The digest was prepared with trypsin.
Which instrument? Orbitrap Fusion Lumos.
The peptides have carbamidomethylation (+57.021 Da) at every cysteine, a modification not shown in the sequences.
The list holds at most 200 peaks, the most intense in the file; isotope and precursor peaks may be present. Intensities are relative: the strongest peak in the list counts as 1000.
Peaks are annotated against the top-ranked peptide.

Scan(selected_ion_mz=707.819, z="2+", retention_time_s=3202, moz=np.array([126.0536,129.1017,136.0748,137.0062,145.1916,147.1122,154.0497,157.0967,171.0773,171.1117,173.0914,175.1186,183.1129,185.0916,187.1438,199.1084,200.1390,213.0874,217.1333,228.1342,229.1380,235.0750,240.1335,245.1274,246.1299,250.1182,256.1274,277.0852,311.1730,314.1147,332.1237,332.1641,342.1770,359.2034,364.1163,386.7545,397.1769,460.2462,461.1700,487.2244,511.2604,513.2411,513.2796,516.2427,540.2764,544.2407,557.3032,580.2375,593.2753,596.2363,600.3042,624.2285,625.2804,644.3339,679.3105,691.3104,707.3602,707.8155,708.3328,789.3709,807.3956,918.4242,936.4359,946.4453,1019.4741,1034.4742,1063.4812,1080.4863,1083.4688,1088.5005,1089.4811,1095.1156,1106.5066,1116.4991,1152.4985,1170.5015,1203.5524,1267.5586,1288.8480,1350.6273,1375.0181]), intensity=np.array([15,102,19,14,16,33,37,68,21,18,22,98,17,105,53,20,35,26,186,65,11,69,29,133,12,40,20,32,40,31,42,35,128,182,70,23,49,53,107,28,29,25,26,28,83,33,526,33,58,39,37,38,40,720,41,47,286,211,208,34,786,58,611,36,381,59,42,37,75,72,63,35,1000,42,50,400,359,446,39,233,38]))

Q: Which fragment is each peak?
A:
* 136.0748 = Imm-Y
* 157.0967 = internal PS-CO
* 171.1117 = internal PT-CO
* 175.1186 = y1
* 185.0916 = internal PS
* 199.1084 = internal PT
* 217.1333 = a2
* 235.0750 = internal SM[Oxidation]
* 245.1274 = b2
* 246.1299 = b2 isotope
* 277.0852 = internal M[Oxidation]E
* 314.1147 = internal PSM[Oxidation]-H2O
* 332.1237 = internal PSM[Oxidation]
* 332.1641 = b3
* 342.1770 = y3-NH3
* 359.2034 = y3
* 364.1163 = internal SM[Oxidation]E
* 460.2462 = y4
* 461.1700 = internal PSM[Oxidation]E
* 540.2764 = y5-NH3
* 544.2407 = b5-CH4SO
* 557.3032 = y5
* 624.2285 = internal PSM[Oxidation]EY
* 625.2804 = y11-H2O++
* 644.3339 = y6
* 707.8155 = p++
* 807.3956 = y7
* 918.4242 = y8-H2O
* 936.4359 = y8
* 1019.4741 = y9-CH4SO
* 1083.4688 = y9
* 1089.4811 = b10-CH4SO
* 1106.5066 = y10-CH4SO
* 1152.4985 = y10-H2O
* 1170.5015 = y10
* 1203.5524 = y11-CH4SO
* 1267.5586 = y11

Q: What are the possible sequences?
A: FPSM[Oxidation]EYSPTPSR
Posterior probability: 99%

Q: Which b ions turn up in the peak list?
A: b2 and b3.

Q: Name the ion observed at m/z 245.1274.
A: Peak m/z 245.1274 -> b2: the first 2 residues (FP), charge 1+.

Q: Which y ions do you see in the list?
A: y1, y3, y4, y5, y6, y7, y8, y9, y10 and y11.